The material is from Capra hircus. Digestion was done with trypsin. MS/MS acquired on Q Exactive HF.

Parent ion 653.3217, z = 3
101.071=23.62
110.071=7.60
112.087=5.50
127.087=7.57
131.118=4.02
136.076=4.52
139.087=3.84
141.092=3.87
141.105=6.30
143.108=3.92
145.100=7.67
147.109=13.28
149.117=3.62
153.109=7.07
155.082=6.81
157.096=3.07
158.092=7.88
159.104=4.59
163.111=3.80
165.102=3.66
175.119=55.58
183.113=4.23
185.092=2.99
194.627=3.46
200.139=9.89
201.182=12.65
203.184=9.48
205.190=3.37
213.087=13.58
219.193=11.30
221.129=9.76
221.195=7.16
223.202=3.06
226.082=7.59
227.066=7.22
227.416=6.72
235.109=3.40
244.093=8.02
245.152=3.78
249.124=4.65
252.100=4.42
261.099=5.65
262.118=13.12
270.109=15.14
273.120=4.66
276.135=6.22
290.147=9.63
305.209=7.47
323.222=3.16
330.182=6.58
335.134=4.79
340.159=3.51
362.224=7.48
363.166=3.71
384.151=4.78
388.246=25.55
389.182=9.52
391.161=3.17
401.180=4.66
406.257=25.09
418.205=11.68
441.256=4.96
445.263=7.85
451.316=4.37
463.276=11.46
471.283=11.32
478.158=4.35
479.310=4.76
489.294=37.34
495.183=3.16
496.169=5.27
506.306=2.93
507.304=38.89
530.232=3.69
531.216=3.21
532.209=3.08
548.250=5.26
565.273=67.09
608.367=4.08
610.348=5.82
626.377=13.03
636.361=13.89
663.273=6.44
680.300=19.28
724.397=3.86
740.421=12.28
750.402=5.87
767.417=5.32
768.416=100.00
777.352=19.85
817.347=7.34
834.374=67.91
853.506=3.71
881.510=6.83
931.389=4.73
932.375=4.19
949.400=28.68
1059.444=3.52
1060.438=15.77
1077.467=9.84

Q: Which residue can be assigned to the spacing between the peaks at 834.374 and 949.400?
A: Observed difference: 115.026. Matching residue: aspartate (D). Residue mass: 115.027.

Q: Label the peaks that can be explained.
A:
- 768.416: b4
- 834.374: y7
- 565.273: y4
- 175.119: y1
- 507.304: b2
- 489.294: b2-H2O
- 949.400: y8
- 406.257: b1
- 101.071: imm Q
- 777.352: y6
- 680.300: y5
- 1060.438: y9-NH3
- 270.109: internal DGP
- 636.361: b3-H2O
- 213.087: internal PD
- 262.118: internal FN
- 626.377: a3
- 740.421: a4
- 418.205: y3
- 1077.467: y9
- 221.129: internal TF-CO
- 290.147: y2
- 389.182: y6 2+
- 244.093: internal QD
- 158.092: y1-NH3
- 127.087: internal GP-CO
- 817.347: y7-NH3
- 881.510: b5
- 155.082: internal GP
- 663.273: y5-NH3
- 276.135: internal FQ
- 750.402: b4-H2O
- 112.087: imm R-NH3
- 548.250: y4-NH3
- 479.310: a2
- 931.389: y8-H2O
- 273.120: y2-NH3
- 401.180: y3-NH3
- 249.124: internal TF
- 932.375: y8-NH3
- 853.506: a5
- 363.166: internal TFN
- 530.232: y9-H2O 2+
- 1059.444: y9-H2O
- 391.161: internal DFQ
- 185.092: internal PD-CO

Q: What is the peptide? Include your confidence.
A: [iTRAQ8plex]-TTFNIQDGPDFQDR 0.99

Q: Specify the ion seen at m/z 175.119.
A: m/z 175.119 is labelled y1, which refers to the last residue (R), charge 1+.

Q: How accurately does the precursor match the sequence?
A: Calculation gives m/z 653.3234, hence an error of -2.6 ppm.

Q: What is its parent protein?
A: Thioredoxin 2 (TXN2, A0A8C2NGB2), residues 60 to 73.

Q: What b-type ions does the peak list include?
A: b1, b2, b4 and b5.